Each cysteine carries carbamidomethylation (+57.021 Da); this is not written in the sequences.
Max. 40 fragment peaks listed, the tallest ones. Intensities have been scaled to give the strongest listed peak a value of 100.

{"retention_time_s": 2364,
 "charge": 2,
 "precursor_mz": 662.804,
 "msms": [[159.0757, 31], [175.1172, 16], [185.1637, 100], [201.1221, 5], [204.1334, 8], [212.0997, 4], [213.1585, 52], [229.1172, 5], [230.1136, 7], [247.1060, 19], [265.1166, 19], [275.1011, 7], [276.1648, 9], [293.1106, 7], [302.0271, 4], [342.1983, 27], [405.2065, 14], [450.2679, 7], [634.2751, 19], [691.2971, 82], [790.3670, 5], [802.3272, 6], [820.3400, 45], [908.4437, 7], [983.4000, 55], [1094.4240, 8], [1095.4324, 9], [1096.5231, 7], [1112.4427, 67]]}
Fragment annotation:
ion	m/z
y1 +R	175.1172
y2 +T	276.1648
y3 +E	405.2065
y6 +GGD	634.2751
y7 +G	691.2971
y8 +E	820.3400
y9 +Y	983.4000
y10 +E	1112.4427
b2 +LV	213.1585
b3 +E	342.1983
y8-H2O	802.3272
y10-H2O	1094.4240
a2	185.1637
internal VE-CO	201.1221
internal VE	229.1172
internal EY-CO	265.1166
internal EY-H2O	275.1011
internal EY	293.1106
y10-H2O isotope	1095.4324
Assignment: LVEYEGGGDETR
Probability correct: 99%
Not ruled out: none
Measured neutral mass: 1323.593 Da

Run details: Enzyme: trypsin. Recorded on Q Exactive.